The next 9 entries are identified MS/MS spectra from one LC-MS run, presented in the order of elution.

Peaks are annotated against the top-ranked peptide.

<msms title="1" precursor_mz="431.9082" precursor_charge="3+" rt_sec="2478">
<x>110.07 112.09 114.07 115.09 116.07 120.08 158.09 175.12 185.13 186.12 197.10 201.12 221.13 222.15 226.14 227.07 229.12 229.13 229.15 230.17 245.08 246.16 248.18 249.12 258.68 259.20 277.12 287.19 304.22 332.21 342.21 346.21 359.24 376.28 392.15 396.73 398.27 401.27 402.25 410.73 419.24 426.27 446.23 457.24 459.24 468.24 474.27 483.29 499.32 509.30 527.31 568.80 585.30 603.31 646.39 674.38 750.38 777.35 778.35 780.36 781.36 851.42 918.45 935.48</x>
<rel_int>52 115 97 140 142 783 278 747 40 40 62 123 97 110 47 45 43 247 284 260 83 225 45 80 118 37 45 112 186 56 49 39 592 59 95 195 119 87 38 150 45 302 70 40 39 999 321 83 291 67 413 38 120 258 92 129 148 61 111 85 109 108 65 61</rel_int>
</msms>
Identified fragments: 175.12 is y1 +R | 246.16 is y2 +A | 359.24 is y3 +I | 474.27 is y4 +D | 603.31 is y5 +E | 750.38 is y6 +F | 851.42 is y7 +T | 287.19 is b1 +(tmt)-G | 222.15 is b2++ +R | 346.21 is b4++ +TF | 410.73 is b5++ +E | 935.48 is b6 +D | 468.24 is b6++ | 158.09 is y1-NH3 | 229.13 is y2-NH3 | 342.21 is y3-NH3 | 457.24 is y4-NH3 | 585.30 is y5-H2O | 426.27 is b2-NH3 | 527.31 is b3-NH3 | 674.38 is b4-NH3 | 918.45 is b6-NH3 | 459.24 is b6-H2O++ | 259.20 is a1 | 185.13 is internal IA | 201.12 is internal DI-CO | 221.13 is internal TF-CO | 227.07 is internal ED-H2O | 229.12 is internal DI | 245.08 is internal ED | 249.12 is internal TF | 277.12 is internal FE | 392.15 is internal FED | 112.09 is imm R-NH3 | 120.08 is imm F | 230.17 is cleaved tag
Possible peptides: {"(tmt)-GRTFEDIAR": "almost certain, 99%"}
Calculated mass: 1292.7040 Da
Bond coverage: 8 of 8
From protein: Solute carrier family 2, facilitated glucose transporter member 3 (Slc2a3, P32037)

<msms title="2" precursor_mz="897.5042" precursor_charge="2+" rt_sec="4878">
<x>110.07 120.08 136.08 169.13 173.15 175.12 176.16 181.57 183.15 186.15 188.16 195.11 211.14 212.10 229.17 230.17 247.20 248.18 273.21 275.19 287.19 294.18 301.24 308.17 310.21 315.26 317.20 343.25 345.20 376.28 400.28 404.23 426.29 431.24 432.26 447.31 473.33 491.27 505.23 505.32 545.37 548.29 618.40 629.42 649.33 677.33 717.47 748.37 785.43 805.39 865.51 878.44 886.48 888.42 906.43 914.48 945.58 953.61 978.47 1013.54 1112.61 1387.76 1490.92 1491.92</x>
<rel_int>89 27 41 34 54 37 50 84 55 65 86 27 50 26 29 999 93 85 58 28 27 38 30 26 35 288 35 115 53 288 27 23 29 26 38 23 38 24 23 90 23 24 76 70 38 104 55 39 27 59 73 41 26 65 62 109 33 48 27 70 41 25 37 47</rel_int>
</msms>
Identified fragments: 376.28 is y1 +K(tmt) | 505.32 is y2 +E | 618.40 is y3 +L | 717.47 is y4 +V | 945.58 is y6 +EV | 343.25 is b1 +(tmt)-I | 978.47 is b8 | 1387.76 is y12-CH4SO | 426.29 is b2-CH4SO | 785.43 is b7-CH4SO | 914.48 is b8-CH4SO | 1013.54 is b9-CH4SO | 1112.61 is b10-CH4SO | 315.26 is a1 | 865.51 is prec-CH4SO++ | 230.17 is cleaved tag
Possible peptides: {"(tmt)-IM(ox)GGSGTEVVLEK(tmt)": "almost certain, 98%"}
Calculated mass: 1793.0010 Da
Bond coverage: 7 of 12
From protein: Leucine zipper protein 1 (Luzp1, Q8R4U7)

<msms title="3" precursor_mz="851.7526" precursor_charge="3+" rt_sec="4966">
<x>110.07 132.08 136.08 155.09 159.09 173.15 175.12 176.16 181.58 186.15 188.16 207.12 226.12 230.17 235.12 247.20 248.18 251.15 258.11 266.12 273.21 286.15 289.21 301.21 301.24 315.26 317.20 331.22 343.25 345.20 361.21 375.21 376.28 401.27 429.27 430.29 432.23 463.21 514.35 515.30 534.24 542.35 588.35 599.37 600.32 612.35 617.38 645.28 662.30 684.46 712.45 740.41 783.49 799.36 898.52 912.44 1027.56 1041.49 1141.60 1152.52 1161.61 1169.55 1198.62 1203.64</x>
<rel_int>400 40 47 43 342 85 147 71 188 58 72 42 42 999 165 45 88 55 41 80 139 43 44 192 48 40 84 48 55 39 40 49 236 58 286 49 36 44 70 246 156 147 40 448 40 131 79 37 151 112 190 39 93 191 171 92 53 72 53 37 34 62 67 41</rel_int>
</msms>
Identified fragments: 175.12 is y1 +R | 463.21 is y3 +C(cam)Q | 534.24 is y4 +A | 662.30 is y5 +Q | 799.36 is y6 +H | 912.44 is y7 +I | 1041.49 is y8 +E | 1169.55 is y9 +Q | 301.21 is b1 +(tmt)-A | 429.27 is b2 +Q | 542.35 is b3 +L | 599.37 is b4 +G | 712.45 is b5 +I | 783.49 is b6 +A | 898.52 is b7 +D | 1027.56 is b8 +E | 1141.60 is b9 +N | 1198.62 is b10 +G | 286.15 is y2-NH3 | 645.28 is y5-NH3 | 1152.52 is y9-NH3 | 273.21 is a1 | 401.27 is a2 | 514.35 is a3 | 684.46 is a5 | 251.15 is internal IH | 258.11 is internal QE | 266.12 is internal HQ | 110.07 is imm H | 159.09 is imm W | 230.17 is cleaved tag
Possible peptides: {"(tmt)-AQLGIADENGWQEIHQAC(cam)QR": "almost certain, 99%"}
Calculated mass: 2552.2393 Da
Bond coverage: 18 of 19
From protein: SH3 and multiple ankyrin repeat domains protein 1 (Shank1, D3YZU1)

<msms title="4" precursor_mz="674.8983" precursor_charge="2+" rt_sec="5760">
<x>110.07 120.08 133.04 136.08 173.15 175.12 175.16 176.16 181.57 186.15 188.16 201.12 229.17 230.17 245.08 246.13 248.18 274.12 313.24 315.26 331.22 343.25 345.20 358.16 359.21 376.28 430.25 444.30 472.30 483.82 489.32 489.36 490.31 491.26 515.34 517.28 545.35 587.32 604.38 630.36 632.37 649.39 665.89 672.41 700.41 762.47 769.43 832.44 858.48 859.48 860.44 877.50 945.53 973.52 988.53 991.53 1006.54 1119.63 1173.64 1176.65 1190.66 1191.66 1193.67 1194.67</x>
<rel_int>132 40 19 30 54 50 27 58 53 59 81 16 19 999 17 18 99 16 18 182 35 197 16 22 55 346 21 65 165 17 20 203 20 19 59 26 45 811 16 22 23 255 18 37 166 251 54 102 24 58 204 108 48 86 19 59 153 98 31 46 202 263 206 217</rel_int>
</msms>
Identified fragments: 376.28 is y1 +K(tmt) | 489.36 is y2 +L | 649.39 is y3 +C(cam) | 762.47 is y4 +I | 877.50 is y5 +D | 1006.54 is y6 +E | 343.25 is b1 +(tmt)-L | 472.30 is b2 +E | 587.32 is b3 +D | 700.41 is b4 +I | 860.44 is b5 +C(cam) | 973.52 is b6 +L | 632.37 is y3-NH3 | 430.25 is y5-H2O++ | 988.53 is y6-H2O | 315.26 is a1 | 444.30 is a2 | 672.41 is a4 | 832.44 is a5 | 945.53 is a6 | 665.89 is prec-H2O++ | 245.08 is internal ED | 246.13 is internal IC(cam)-CO | 274.12 is internal IC(cam) | 358.16 is internal EDI | 133.04 is imm C(cam) | 230.17 is cleaved tag
Possible peptides: {"(tmt)-LEDIC(cam)LK(tmt)": "almost certain, 99%"}
Calculated mass: 1347.7838 Da
Bond coverage: 6 of 6
From protein: Calmodulin-regulated spectrin-associated protein 2 (Camsap2, Q8C1B1)
Likely also present: (tmt)-EASLLDIK(tmt) (2+, m/z 673.92): 517.28 is b3 | 604.38 is y3 | 630.36 is b4 | 858.48 is b6

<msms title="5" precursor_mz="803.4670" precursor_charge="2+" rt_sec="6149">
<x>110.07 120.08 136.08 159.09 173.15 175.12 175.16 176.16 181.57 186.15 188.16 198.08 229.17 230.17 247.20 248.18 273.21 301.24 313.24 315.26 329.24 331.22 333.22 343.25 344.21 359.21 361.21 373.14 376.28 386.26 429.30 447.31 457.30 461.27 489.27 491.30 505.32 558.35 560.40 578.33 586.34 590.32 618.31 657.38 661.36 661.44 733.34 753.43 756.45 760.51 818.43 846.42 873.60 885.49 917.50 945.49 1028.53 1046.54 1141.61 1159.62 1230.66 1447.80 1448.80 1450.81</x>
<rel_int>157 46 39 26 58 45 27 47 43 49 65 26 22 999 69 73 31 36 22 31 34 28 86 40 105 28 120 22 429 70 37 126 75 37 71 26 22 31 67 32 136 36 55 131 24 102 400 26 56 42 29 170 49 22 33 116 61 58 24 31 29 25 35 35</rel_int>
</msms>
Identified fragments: 376.28 is y1 +K(tmt) | 447.31 is y2 +A | 560.40 is y3 +L | 661.44 is y4 +T | 760.51 is y5 +V | 873.60 is y6 +L | 361.21 is b1 +(tmt)-M | 489.27 is b2 +Q | 618.31 is b3 +E | 733.34 is b4 +D | 846.42 is b5 +L | 945.49 is b6 +V | 1046.54 is b7 +T | 1159.62 is b8 +L | 1230.66 is b9 +A | 429.30 is y2-H2O | 1028.53 is b7-H2O | 1141.61 is b8-H2O | 333.22 is a1 | 461.27 is a2 | 590.32 is a3 | 818.43 is a5 | 917.50 is a6 | 373.14 is internal QED | 230.17 is cleaved tag
Possible peptides: {"(tmt)-MQEDLVTLAK(tmt)": "almost certain, 99%"}
Calculated mass: 1604.9213 Da
Bond coverage: 9 of 9
From protein: Voltage-dependent calcium channel subunit alpha-2/delta-1 (Cacna2d1, O08532)

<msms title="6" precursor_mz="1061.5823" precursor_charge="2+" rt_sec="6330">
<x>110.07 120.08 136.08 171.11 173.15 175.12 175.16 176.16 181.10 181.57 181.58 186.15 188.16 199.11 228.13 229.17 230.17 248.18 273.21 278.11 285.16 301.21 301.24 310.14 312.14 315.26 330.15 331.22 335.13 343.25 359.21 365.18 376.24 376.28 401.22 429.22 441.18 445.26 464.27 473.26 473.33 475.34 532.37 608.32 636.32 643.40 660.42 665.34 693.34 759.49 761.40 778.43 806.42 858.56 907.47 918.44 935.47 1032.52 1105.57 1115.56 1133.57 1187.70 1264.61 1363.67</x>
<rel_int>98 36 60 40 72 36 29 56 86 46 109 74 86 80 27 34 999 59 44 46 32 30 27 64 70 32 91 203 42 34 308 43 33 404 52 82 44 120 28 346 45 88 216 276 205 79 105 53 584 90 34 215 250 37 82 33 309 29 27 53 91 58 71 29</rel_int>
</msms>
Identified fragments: 376.28 is y1 +K(tmt) | 475.34 is y2 +V | 532.37 is y3 +G | 660.42 is y4 +Q | 759.49 is y5 +V | 858.56 is y6 +V | 1187.70 is y9 +PTM | 359.21 is b1 +(tmt)-E | 473.26 is b2 +N | 636.32 is b3 +Y | 693.34 is b4 +G | 806.42 is b5 +I | 935.47 is b6 +E | 1032.52 is b7 +P | 1133.57 is b8 +T | 1264.61 is b9 +M | 1363.67 is b10 +V | 643.40 is y4-NH3 | 918.44 is b6-NH3 | 1115.56 is b8-H2O | 331.22 is a1 | 445.26 is a2 | 608.32 is a3 | 665.34 is a4 | 778.43 is a5 | 907.47 is a6 | 1105.57 is a8 | 171.11 is internal GI | 181.10 is internal PT-H2O | 199.11 is internal PT | 228.13 is internal VQ | 278.11 is internal NY | 285.16 is internal VQG | 312.14 is internal PTM-H2O | 330.15 is internal PTM | 335.13 is internal NYG | 429.22 is internal PTMV | 136.08 is imm Y | 230.17 is cleaved tag
Possible peptides: {"(tmt)-ENYGIEPTMVVQGVK(tmt)": "almost certain, 99%"}
Calculated mass: 2121.1546 Da
Bond coverage: 14 of 14
From protein: Ubiquitin-like modifier-activating enzyme 6 (Uba6, Q8C7R4)

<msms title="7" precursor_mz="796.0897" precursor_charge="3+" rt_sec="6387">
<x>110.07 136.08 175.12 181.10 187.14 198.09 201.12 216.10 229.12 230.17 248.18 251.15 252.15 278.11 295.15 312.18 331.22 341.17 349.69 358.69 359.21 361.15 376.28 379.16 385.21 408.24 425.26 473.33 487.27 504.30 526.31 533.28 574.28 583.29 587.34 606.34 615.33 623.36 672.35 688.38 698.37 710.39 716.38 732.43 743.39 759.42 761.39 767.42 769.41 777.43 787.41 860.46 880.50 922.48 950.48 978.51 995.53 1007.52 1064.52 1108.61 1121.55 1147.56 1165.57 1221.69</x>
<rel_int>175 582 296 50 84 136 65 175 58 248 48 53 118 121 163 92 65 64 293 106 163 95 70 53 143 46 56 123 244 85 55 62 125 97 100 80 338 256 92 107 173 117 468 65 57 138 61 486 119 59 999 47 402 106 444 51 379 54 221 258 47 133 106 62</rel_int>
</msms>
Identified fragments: 175.12 is y1 +R | 312.18 is y2 +H | 425.26 is y3 +L | 526.31 is y4 +T | 623.36 is y5 +P | 710.39 is y6 +S | 767.42 is y7 +G | 880.50 is y8 +L | 995.53 is y9 +D | 1108.61 is y10 +L | 1221.69 is y11 +L | 359.21 is b1 +(tmt)-E | 487.27 is b2 +Q | 615.33 is b3 +Q | 716.38 is b4 +T | 787.41 is b5 +A | 950.48 is b6 +Y | 1064.52 is b7 +N | 1165.57 is b8 +T | 295.15 is y2-NH3 | 408.24 is y3-NH3 | 606.34 is y5-NH3 | 978.51 is y9-NH3 | 698.37 is b4-H2O | 769.41 is b5-H2O | 1147.56 is b8-H2O | 331.22 is a1 | 587.34 is a3 | 688.38 is a4 | 759.42 is a5 | 922.48 is a6 | 198.09 is internal NT-H2O | 201.12 is internal LD-CO | 216.10 is internal NT | 229.12 is internal LD | 251.15 is internal LH | 278.11 is internal YN | 361.15 is internal YNT-H2O | 379.16 is internal YNT | 110.07 is imm H | 136.08 is imm Y | 230.17 is cleaved tag
Possible peptides: {"(tmt)-EQQTAYNTLLDLGSPTLHR": "almost certain, 99%"}
Calculated mass: 2385.2491 Da
Bond coverage: 18 of 18
From protein: Astrotactin-1 (Astn1, Q61137)
Likely also present: (tmt)-STDVEVFLPK(tmt) (2+, m/z 796.97): 376.28 is y1 | 473.33 is y2 | 533.28 is b3 | 761.39 is b5 | 860.46 is b6 | 1007.52 is b7

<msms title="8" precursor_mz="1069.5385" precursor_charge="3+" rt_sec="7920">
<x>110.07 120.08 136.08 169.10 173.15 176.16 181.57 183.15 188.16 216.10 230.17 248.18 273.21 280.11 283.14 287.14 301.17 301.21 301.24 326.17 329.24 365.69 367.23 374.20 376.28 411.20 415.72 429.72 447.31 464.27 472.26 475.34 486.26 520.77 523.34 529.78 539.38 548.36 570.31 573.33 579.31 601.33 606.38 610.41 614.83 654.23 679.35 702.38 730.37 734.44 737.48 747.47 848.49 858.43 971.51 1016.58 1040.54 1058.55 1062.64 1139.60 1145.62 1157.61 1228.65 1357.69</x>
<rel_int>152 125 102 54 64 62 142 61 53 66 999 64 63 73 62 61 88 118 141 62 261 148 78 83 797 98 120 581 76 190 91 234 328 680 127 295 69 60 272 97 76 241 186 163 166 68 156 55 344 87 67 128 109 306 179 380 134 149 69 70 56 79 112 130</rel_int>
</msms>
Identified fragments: 376.28 is y1 +K(tmt) | 523.34 is y2 +F | 737.48 is y4 +TI | 1062.64 is y7 +PLD | 329.24 is b1 +(tmt)-V | 539.38 is b3 +PL | 610.41 is b4 +A | 747.47 is b5 +H | 301.24 is a1 | 326.17 is internal VEP | 110.07 is imm H | 120.08 is imm F | 136.08 is imm Y | 230.17 is cleaved tag
Possible peptides: {"(tmt)-VPLAHPEDM(ox)DSSDNYVEPLDTIFK(tmt)": "highly likely, 90%"}
Calculated mass: 3205.5895 Da
Bond coverage: 8 of 23
From protein: Rho GTPase-activating protein 5 (Arhgap5, P97393)
Likely also present: (tmt)-AYHEQLSVAEITNAC(cam)FEPANQMVK(tmt) (3+, m/z 1070.21): 464.27 is b2 | 475.34 is y2 | 601.33 is b3 | 606.38 is y3 | 730.37 is b4 | 734.44 is y4 | 848.49 is y5 | 858.43 is b5 | 971.51 is b6 | 1016.58 is y7 | 1058.55 is b7 | 1145.62 is y8 | 1157.61 is b8 | 1228.65 is b9 | 1357.69 is b10

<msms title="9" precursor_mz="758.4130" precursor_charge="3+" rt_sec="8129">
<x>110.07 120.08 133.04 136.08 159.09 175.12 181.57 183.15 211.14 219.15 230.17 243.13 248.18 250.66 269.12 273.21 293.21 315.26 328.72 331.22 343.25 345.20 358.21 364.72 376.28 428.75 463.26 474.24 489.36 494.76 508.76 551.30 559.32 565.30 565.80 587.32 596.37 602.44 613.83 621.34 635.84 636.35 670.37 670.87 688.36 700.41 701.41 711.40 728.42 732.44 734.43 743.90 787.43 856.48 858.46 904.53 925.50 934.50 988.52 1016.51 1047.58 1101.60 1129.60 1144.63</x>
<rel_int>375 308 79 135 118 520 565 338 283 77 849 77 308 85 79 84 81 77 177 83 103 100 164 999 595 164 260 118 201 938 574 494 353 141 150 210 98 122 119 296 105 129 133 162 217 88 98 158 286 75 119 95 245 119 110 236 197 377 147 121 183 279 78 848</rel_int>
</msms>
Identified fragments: 175.12 is y1 +R | 559.32 is y5 | 688.36 is y6 +E | 787.43 is y7 +V | 934.50 is y8 +F | 1047.58 is y9 +L | 1144.63 is y10 +P | 250.66 is b3++ +(tmt)-GRG | 728.42 is b5 +ID | 364.72 is b5++ | 856.48 is b6 +Q | 428.75 is b6++ | 1016.51 is b7 +C(cam) | 508.76 is b7++ | 1129.60 is b8 +I | 565.30 is b8++ | 613.83 is b9++ +P | 670.37 is b10++ +L | 743.90 is b11++ +F | 596.37 is b4-NH3 | 711.40 is b5-NH3 | 988.52 is a7 | 1101.60 is a8 | 183.15 is internal IP-CO | 211.14 is internal IP | 243.13 is internal LE | 358.21 is internal PLF | 120.08 is imm F | 133.04 is imm C(cam) | 230.17 is cleaved tag | 565.80 is b8++ 13C | 670.87 is b10++ 13C
Possible peptides: {"(tmt)-GRGIDQC(cam)IPLFVEAALER": "almost certain, 99%"}
Calculated mass: 2272.2201 Da
Bond coverage: 11 of 17
From protein: Importin-7 (Ipo7, Q9EPL8)

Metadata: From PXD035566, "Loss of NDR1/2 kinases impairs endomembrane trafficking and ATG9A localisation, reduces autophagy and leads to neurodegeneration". Sample source (organism): Mus musculus. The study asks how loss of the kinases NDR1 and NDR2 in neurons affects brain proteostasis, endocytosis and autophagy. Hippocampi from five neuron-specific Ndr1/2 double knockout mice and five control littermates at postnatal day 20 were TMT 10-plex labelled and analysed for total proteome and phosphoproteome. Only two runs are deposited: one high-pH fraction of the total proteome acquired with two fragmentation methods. Hippocampus lysis, trypsin digestion, TMT 10-plex labelling, pooling, C18 cleanup, sequential TiO2/Fe-NTA phosphoenrichment (flow-through for total proteome), high-pH reversed-phase fractionation; DDA on Orbitrap Eclipse with HCD MS2 or SPS MS3. Recorded for this sample: strain: C57BL/6J background; material: hippocampus; time: postnatal day 20; extract: total proteome (phospho-enrichment flow-through), high-pH reversed-phase fraction; tmt mix: 5 control and 5 Ndr1/2 double knockout hippocampi; fraction: high-pH fraction 4. Protein digestion was performed with trypsin. Peptides were fragmented with HCD and the spectra were recorded on Orbitrap Eclipse.